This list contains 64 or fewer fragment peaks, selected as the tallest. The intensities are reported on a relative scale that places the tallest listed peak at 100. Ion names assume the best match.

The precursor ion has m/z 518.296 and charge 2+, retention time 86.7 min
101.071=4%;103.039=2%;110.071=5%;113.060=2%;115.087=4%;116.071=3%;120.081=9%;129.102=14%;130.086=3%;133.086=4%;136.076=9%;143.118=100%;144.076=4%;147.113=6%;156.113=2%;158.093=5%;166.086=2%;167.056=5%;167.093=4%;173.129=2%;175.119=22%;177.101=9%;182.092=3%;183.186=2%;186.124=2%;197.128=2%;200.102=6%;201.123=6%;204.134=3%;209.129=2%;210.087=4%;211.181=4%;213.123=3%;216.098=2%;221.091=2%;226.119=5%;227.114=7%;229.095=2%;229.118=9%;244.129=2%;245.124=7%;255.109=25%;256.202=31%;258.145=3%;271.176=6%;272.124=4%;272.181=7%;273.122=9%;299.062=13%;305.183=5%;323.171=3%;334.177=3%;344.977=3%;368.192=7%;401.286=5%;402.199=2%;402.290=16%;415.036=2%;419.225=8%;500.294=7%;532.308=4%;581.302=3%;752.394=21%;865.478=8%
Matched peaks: {"y1 +K": 147.113, "y2 +G": 204.134, "y3 +T": 305.183, "y4 +N": 419.225, "y5 +I": 532.308, "y7 +GY": 752.394, "y8 +L": 865.478, "y1-H2O": 129.102, "y1-NH3": 130.086, "y2-H2O": 186.124, "y4-NH3": 402.199, "y5-NH3++": 258.145, "a1": 143.118, "a2": 256.202, "int NT": 216.098, "int GY": 221.091, "int NTG-H2O": 255.109, "int NTG": 273.122, "int LGY": 334.177, "Y immonium": 136.076}
Peptide call: (cam)-ILGYINTGK (90%)
Bonds covered: 7 of 8; Protein match: Aldehyde dehydrogenase, mitochondrial (ALDH2, P05091); Position in protein: 370-378; Precursor neutral mass: 1034.577 Da; Order not shown by the fragments: G3-Y4

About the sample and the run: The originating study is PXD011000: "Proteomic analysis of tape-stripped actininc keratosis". Material from Homo sapiens was analysed. Conditions of this sample: material: skin stratum corneum (tape strip); clinical group: actinic keratosis lesion. Peptides were produced with trypsin as the protease. Fragmentation: HCD; instrument: Q Exactive.